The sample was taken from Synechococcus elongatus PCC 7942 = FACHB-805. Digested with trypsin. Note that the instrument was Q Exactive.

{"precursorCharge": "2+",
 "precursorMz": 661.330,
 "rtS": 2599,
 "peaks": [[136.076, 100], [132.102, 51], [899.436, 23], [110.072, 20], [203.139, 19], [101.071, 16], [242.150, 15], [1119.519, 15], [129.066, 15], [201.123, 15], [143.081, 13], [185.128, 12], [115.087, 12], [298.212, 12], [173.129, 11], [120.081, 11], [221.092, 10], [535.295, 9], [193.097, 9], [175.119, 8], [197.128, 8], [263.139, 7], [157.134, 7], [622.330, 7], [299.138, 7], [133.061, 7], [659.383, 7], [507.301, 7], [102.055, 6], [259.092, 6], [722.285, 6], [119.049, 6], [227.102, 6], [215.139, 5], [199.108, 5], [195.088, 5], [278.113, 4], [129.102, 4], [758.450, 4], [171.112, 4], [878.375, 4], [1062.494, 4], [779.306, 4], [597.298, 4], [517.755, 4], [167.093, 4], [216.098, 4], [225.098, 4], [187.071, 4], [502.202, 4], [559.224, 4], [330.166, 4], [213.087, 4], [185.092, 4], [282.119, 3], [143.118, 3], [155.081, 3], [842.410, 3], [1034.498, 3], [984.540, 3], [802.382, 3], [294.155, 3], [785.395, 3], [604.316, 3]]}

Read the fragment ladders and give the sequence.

Neutral precursor mass: 1320.645 Da, from m/z 661.330 at charge 2+.

The b series goes from the N-terminus, and its starting value is a proton (1.007):
b2 143.081: +142.074 = perhaps A + A
b3 242.150: +99.069 = V
b 535.295: +293.145 = a gap that fits H + R (order open)
b 622.330: +87.035 = S
b 785.395: +163.065 = Y
b 842.410: +57.015 = G
b 899.436: +57.026 = G
b 1062.494: +163.058 = Y
b 1119.519: +57.025 = G
Subtract the last b ion from the whole peptide (MH+, less water): 184.12 = a gap that fits A + L/I (order open)

That gives [142.074]V[293.145]SYGGYG[184.12]; these steps do not settle the rest.

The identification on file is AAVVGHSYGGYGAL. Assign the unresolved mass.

Gap 142.074 -> AA (142.074)
Gap 293.145 -> VGH (293.149)
Gap 184.12 -> AL (184.121)
The whole peptide comes to 1320.646 Da, against 1320.645 measured.

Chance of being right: 0.99
Matched peaks:
* 101.071 = int. GA-CO
* 110.072 = imm H
* 115.087 = a2
* 129.066 = int. GA
* 132.102 = y1
* 136.076 = imm Y
* 143.081 = b2
* 143.118 = int. AV-CO
* 167.093 = int. GH-CO
* 171.112 = int. AV
* 185.128 = y2-H2O
* 193.097 = int. YG-CO
* 195.088 = int. GH
* 203.139 = y2
* 221.092 = int. YG
* 225.098 = int. HS
* 242.150 = b3
* 278.113 = int. YGG
* 282.119 = int. GHS
* 294.155 = int. VGH
* 507.301 = a6
* 535.295 = b6
* 604.316 = b7-H2O
* 622.330 = b7
* 785.395 = b8
* 842.410 = b9
* 899.436 = b10
* 1034.498 = a11
* 1062.494 = b11
* 1119.519 = b12